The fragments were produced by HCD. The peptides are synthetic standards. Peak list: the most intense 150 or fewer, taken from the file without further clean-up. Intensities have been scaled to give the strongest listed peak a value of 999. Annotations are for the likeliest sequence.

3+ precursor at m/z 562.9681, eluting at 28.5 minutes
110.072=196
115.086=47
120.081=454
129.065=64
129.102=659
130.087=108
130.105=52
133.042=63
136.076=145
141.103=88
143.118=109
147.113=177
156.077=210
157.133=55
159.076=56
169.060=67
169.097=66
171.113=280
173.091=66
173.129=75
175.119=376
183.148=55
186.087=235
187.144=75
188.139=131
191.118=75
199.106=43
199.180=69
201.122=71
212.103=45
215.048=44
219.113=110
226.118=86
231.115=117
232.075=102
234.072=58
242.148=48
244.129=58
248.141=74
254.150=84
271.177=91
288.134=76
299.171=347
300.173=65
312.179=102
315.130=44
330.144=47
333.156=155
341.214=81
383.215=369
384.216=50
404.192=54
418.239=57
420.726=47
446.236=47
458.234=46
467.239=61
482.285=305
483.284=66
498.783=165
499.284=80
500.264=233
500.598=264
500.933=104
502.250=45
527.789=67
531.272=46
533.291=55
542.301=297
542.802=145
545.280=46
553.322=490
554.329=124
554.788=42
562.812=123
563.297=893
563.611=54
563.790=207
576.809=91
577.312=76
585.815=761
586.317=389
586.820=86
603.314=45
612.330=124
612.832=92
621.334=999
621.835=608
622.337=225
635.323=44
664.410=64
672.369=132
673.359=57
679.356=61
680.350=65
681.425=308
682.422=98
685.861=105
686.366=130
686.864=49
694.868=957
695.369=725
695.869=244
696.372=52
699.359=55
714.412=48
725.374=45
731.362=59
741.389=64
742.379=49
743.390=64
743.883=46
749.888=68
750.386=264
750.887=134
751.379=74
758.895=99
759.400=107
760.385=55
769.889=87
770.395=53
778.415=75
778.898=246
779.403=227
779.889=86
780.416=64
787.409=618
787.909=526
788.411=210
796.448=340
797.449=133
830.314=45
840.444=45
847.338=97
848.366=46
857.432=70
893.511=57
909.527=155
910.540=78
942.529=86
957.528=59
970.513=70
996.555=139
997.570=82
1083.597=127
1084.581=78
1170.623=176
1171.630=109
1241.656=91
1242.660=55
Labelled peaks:
175.119  y1 +R
312.179  y2 +H
383.215  y3 +A
482.285  y4 +V
553.322  y5 +A
341.214  y6^2 +K
796.448  y7 +D
909.527  y8 +L
996.555  y9 +S
498.783  y9^2
1083.597  y10 +S
542.301  y10^2
1170.623  y11 +S
585.815  y11^2
1241.656  y12 +A
621.334  y12^2
694.868  y13^2 +F
758.895  y14^2 +Q
787.409  y15^2 +G
171.113  b2 +LG
299.171  b3 +Q
446.236  b4 +F
603.314  b12^2
533.291  y10-H2O^2
576.809  y11-H2O^2
612.330  y12-H2O^2
685.861  y13-H2O^2
749.888  y14-H2O^2
750.386  y14-NH3^2
778.898  y15-NH3^2
679.356  b14-H2O^2
143.118  a2
271.177  a3
159.076  int(AS)
173.129  int(SL-CO)
186.087  int(GQ)
191.118  int(FA-CO)
201.122  int(SL)
219.113  int(FA)
242.148  int(AVA)
244.129  int(DK)
333.156  int(GQF)
404.192  int(GQFA)
110.072  Imm-H
120.081  Imm-F
300.173  b3 iso1
384.216  y3 iso1
483.284  y4 iso1
499.284  y9^2 iso1
542.802  y10^2 iso1
554.329  y5 iso1
577.312  y11-H2O^2 iso1
586.317  y11^2 iso1
586.820  y11^2 iso2
612.832  y12-H2O^2 iso1
621.835  y12^2 iso1
622.337  y12^2 iso2
686.366  y13-H2O^2 iso1
686.864  y13-H2O^2 iso2
695.369  y13^2 iso1
695.869  y13^2 iso2
696.372  y13^2 iso3
750.887  y14-NH3^2 iso1
759.400  y14^2 iso1
779.403  y15-NH3^2 iso1
787.909  y15^2 iso1
788.411  y15^2 iso2
797.449  y7 iso1
1171.630  y11 iso1
1242.660  y12 iso1
Peptide call: LGQFASSSLDKAVAHR (firm)
Modifications: none
Formula: C73H119N23O23
Monoisotopic mass: 1685.8849 Da
Backbone bonds with an ion: 15 of 15
Neutral mass: 1685.882 Da